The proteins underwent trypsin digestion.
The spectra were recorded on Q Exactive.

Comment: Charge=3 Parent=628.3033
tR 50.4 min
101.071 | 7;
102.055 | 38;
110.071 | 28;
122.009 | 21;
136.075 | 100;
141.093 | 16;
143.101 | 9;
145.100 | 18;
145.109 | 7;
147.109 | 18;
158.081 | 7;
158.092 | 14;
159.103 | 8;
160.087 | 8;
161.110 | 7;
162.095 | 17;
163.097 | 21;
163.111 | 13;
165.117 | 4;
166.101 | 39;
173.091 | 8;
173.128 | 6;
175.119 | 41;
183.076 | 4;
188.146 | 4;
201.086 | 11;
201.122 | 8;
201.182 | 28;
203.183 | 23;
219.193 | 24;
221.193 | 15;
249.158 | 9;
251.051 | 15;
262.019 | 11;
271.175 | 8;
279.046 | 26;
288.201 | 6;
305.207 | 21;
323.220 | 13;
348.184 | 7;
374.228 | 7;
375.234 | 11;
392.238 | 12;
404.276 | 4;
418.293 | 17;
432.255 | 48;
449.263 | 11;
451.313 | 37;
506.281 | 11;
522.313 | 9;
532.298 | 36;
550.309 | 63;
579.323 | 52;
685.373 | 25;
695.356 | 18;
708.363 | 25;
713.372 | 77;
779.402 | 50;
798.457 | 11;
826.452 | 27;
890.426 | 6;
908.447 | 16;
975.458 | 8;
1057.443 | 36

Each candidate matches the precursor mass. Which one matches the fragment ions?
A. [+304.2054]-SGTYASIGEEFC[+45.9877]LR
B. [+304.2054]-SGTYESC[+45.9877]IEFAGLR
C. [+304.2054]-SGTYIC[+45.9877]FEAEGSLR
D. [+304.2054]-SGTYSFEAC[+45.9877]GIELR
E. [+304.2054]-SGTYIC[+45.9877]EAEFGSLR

Which one? E, [+304.2054]-SGTYIC[+45.9877]EAEFGSLR.

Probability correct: 99%
Peaks accounted for: 175.12: y1 +R | 288.20: y2 +L | 375.23: y3 +S | 432.26: y4 +G | 579.32: y5 +F | 708.36: y6 +E | 779.40: y7 +A | 908.45: y8 +E | 1057.44: y9 +C[+45.9877] | 392.24: b1 +[+304.2054]-S | 449.26: b2 +G | 550.31: b3 +T | 713.37: b4 +Y | 826.45: b5 +I | 975.46: b6 +C[+45.9877] | 158.09: y1-NH3 | 271.18: y2-NH3 | 890.43: y8-H2O | 532.30: b3-H2O | 695.36: b4-H2O | 522.31: a3 | 173.09: int. EA-CO | 173.13: int. SL-CO | 183.08: int. EA-H2O | 201.09: int. EA | 201.12: int. SL | 251.05: int. C[+45.9877]E-CO | 279.05: int. C[+45.9877]E | 102.06: immonium E | 136.08: immonium Y